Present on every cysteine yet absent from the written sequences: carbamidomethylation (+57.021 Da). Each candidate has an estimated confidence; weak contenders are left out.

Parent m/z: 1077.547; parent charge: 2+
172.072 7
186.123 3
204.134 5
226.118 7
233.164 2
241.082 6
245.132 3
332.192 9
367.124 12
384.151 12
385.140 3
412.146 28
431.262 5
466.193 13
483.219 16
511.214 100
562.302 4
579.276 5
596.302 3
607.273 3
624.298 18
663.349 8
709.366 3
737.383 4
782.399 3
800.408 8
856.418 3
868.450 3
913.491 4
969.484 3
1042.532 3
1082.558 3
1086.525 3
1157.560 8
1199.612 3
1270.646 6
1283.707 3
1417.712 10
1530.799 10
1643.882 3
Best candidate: [Gln->pyro-Glu]-QEGNVILFIDELHTMVGAGK [high, 99%]
PTMs: cyclisation to pyroglutamate on the N-terminus; Chemical formula: C96H152N24O30S; Bonds covered: 15 of 19; Source protein: Chaperone protein ClpB (clpB, P63285); Position in protein: 269-288; Taxon: Escherichia coli; Observed mass: 2153.079 Da; Residues the ladder does not order: Q1-E2, G3-N4, G17-A18, G19-K20
Assignments:
172.072: internal GN
186.123: y(2)-H2O
204.134: y(2)
241.082: b(2)
332.192: y(4)
384.151: a(4)
412.146: b(4)
431.262: y(5)
483.219: a(5)
511.214: b(5)
562.302: y(6)
596.302: a(6)
607.273: b(6)-NH3
624.298: b(6)
663.349: y(7)
709.366: y(13)(2+)
737.383: b(7)
782.399: y(8)-H2O
800.408: y(8)
913.491: y(9)
1042.532: y(10)
1157.560: y(11)
1270.646: y(12)
1417.712: y(13)
1530.799: y(14)
1643.882: y(15)

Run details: The biological material was derived from Escherichia coli. Protease: trypsin. Acquisition: HCD on Q Exactive.